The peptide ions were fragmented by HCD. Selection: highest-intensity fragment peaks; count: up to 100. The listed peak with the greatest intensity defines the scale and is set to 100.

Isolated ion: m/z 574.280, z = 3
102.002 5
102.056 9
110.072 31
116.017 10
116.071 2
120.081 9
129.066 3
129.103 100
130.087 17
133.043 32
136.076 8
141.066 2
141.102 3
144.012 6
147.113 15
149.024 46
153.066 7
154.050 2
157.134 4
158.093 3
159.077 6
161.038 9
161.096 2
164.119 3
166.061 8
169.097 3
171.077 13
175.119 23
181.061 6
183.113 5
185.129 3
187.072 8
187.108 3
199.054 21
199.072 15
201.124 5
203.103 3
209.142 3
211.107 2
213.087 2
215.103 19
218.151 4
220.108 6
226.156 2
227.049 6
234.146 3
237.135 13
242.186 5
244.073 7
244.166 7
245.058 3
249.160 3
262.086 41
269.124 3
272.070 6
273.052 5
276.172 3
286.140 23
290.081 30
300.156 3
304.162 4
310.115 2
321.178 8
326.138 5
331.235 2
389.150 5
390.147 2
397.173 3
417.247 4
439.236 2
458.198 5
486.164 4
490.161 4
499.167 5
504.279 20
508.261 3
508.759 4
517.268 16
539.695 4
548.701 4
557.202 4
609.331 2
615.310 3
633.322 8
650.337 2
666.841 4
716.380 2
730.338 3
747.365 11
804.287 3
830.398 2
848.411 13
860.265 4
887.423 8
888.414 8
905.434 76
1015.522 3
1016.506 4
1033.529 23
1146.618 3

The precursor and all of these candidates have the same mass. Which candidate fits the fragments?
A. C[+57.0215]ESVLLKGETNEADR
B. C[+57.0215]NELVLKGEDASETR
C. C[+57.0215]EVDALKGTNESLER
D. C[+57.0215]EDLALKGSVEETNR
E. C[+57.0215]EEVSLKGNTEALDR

Best fit: C
Counting the matched b and y ions gives 5 for A, 1 for B, 16 for C, 6 for D and 3 for E.

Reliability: confident, 99%
Interpreted peaks:
* 905.434 = y8
* 262.086 = a2
* 133.043 = a1
* 290.081 = b2
* 286.140 = int. VDA
* 175.119 = y1
* 1033.529 = y9
* 504.279 = y4
* 517.268 = y9++
* 848.411 = y7
* 747.365 = y6
* 102.056 = E immonium
* 633.322 = y5
* 887.423 = y8-H2O
* 888.414 = y8-NH3
* 272.070 = b2-H2O
* 389.150 = b3
* 1016.506 = y9-NH3
* 417.247 = y3
* 508.759 = y9-NH3++
* 666.841 = y12++
* 304.162 = y2
* 557.202 = b5-H2O
* 486.164 = b4-H2O
* 158.093 = y1-NH3
* 1146.618 = y10
* 300.156 = int. DAL
* 1015.522 = y9-H2O
* 615.310 = y5-H2O
* 508.261 = y9-H2O++
* 730.338 = y6-NH3
* 609.331 = y11++
* 830.398 = y7-H2O
* 716.380 = y13++